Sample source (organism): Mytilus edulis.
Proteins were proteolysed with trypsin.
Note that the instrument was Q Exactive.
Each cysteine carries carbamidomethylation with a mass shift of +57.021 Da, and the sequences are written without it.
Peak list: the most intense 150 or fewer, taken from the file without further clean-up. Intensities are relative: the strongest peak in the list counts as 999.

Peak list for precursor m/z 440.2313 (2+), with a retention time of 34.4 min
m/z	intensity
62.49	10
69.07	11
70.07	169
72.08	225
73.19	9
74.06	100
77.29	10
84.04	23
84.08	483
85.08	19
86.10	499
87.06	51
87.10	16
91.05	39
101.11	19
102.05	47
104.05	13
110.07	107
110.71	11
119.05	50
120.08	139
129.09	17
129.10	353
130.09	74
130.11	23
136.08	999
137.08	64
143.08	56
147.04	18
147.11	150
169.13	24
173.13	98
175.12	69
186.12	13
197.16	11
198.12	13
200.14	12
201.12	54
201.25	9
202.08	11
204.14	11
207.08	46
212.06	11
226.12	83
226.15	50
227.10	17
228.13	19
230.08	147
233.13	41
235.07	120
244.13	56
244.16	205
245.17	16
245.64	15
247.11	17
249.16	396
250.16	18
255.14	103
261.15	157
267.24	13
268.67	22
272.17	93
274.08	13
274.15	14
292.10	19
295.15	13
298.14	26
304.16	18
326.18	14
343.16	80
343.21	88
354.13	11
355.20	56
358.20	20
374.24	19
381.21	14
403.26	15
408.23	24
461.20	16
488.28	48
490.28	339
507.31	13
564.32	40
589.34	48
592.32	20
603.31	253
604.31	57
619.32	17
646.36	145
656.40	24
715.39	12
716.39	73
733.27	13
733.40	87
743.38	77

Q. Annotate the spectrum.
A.
y1 +K	147.11
y2 +N	261.15
y3 +L	374.24
y4 +N	488.28
y5 +D	603.31
y6 +I	716.39
y1-18	129.10
y1-17	130.09
y2-17	244.13
a2	249.16
int. IDN	343.16
imm(K-17)	84.08
imm(L/I)	86.10
imm(N)	87.06
imm(K)	101.11
imm(Y)	136.08
imm(K-17) isotope	85.08
imm(L/I) isotope	87.10
y1-18 isotope	130.11
imm(Y) isotope	137.08
a2 isotope	250.16
y5 isotope	604.31

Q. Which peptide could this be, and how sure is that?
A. YIDNLNK
Estimated confidence: very high, 99%

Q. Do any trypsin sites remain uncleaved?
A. No missed sites.